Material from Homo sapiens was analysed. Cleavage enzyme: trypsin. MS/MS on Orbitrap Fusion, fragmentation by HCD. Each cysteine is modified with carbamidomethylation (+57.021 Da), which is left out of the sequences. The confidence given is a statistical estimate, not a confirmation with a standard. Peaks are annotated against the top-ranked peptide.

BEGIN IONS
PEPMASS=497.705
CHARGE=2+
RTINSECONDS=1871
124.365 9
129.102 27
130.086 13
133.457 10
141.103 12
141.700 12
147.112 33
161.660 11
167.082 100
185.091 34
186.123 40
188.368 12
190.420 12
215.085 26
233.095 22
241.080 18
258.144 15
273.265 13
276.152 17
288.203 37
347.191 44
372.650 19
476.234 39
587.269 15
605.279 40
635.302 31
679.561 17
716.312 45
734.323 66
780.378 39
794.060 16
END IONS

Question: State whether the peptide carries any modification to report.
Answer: The answer is no.

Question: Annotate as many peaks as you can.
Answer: y1-H2O at 129.102 | y1-NH3 at 130.086 | y1 at 147.112 | a2 at 233.095 | y2-H2O at 258.144 | y2 at 276.152 | y3 at 347.191 | y4 at 476.234 | y5-H2O at 587.269 | y5 at 605.279 | y6-H2O at 716.312 | y6 at 734.323

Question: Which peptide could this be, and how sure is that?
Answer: EMEEEAEK, probability 99%

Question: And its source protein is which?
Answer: Polyadenylate-binding protein 2 (PABPN1, Q86U42), residues 128 to 135 (shared; other genes: 1).

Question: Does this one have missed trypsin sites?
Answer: Count: 0.